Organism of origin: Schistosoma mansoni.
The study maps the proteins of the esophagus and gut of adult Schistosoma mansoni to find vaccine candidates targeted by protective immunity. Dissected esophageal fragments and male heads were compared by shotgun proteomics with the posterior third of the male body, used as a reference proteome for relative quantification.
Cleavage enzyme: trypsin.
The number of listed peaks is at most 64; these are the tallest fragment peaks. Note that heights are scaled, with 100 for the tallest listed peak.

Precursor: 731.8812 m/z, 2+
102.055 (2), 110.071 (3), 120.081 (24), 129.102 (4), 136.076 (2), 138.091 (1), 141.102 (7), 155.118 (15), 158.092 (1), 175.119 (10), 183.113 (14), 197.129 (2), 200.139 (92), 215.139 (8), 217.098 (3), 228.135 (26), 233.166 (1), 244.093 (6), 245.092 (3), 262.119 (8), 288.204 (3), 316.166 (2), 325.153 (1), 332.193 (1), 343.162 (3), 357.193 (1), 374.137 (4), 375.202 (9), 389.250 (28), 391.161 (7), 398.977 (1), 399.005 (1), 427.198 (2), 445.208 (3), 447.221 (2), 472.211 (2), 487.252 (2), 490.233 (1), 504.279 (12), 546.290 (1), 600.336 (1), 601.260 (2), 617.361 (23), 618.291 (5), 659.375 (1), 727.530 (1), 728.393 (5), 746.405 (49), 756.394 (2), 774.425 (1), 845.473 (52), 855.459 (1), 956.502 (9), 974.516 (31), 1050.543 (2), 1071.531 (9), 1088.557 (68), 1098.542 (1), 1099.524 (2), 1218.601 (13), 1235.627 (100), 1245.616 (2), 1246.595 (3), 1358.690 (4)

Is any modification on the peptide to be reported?
The answer is no.

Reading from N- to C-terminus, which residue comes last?
Arginine (R).

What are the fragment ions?
175.119 [y1 +R], 288.204 [y2 +L], 389.250 [y3 +T], 504.279 [y4 +D], 617.361 [y5 +I], 746.405 [y6 +E], 845.473 [y7 +V], 974.516 [y8 +E], 1088.557 [y9 +N], 1235.627 [y10 +F], 228.135 [b2 +NI], 375.202 [b3 +F], 618.291 [b5 +NE], 158.092 [y1-NH3], 487.252 [y4-NH3], 600.336 [y5-NH3], 728.393 [y6-H2O], 956.502 [y8-H2O], 1071.531 [y9-NH3], 1218.601 [y10-NH3], 357.193 [b3-H2O], 601.260 [b5-NH3], 200.139 [a2], 197.129 [int TL-H2O], 215.139 [int TL], 244.093 [int NE], 262.119 [int FN], 325.153 [int NEV-H2O], 343.162 [int NEV], 391.161 [int FNE], 490.233 [int FNEV], 102.055 [imm. E], 120.081 [imm. F]

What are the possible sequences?
NIFNEVEIDTLR
Estimated confidence: 0.99
Alternative assignments: none in contention

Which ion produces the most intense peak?
The ion observed at m/z 1235.627 is y10. It represents the last 10 residues (FNEVEIDTLR), charge 1+.

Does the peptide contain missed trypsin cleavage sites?
Count: 0.